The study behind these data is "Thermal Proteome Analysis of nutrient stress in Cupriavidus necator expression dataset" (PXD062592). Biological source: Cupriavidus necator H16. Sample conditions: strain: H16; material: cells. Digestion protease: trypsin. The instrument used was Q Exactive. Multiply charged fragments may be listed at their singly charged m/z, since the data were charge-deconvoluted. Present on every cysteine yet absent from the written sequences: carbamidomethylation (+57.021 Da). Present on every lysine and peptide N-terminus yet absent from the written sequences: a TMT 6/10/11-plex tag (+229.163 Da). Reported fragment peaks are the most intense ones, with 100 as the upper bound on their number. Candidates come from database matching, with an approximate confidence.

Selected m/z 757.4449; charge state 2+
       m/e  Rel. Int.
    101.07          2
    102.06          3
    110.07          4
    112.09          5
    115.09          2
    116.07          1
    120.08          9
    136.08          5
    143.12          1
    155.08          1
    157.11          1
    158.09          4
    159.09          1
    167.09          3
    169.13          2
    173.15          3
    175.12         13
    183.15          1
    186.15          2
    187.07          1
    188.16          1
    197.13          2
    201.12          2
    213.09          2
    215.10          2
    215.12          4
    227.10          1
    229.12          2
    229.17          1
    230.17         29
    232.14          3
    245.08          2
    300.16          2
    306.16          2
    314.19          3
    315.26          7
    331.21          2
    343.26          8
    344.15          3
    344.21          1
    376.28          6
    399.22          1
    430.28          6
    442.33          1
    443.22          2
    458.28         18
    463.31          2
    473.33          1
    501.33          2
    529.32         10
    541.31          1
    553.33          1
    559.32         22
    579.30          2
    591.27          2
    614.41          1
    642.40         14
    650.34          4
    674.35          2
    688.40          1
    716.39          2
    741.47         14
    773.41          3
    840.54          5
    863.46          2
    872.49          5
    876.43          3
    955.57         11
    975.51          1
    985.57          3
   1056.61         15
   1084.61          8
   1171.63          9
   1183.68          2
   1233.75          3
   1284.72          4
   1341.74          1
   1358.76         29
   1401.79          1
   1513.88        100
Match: LDAIVVDEVVGR
Assignment confidence: 99%
Close rivals: n/a
Calculated mass: 1512.8714 Da
Error: +2.5 ppm
Intensity explained: 76%
Cleavages seen: 11 of 11
Protein's organism: Cupriavidus necator
Measured neutral mass: 1512.875 Da
Fragment annotation: {"p+": 1513.88, "tag ion": 230.17, "y5+": 559.32, "b2+": 458.28, "y10+": 1056.61, "b5+": 741.47, "b4+": 642.40, "y1+": 175.12, "b7+": 955.57, "b3+": 529.32, "y11+": 1171.63, "b8+": 1084.61, "b1+": 343.26, "a1+": 315.26, "y4+": 430.28, "b6+": 840.54, "R-NH3 immonium": 112.09, "y8+": 872.49, "y1-NH3+": 158.09, "y2-NH3+": 215.12, "int VDE": 344.15, "y9+": 985.57, "y2+": 232.14, "y7+": 773.41, "E immonium": 102.06, "y3-NH3+": 314.19, "int DE": 245.08, "b9+": 1183.68, "int DAI": 300.16, "y3+": 331.21, "int VVDE": 443.22, "y6+": 674.35, "int VD": 215.10, "int EV": 229.12, "int EV-CO": 201.12, "a3+": 501.33, "a4+": 614.41, "y5-H2O+": 541.31, "int DA": 187.07, "y1-H2O+": 157.11, "int DAIV": 399.22}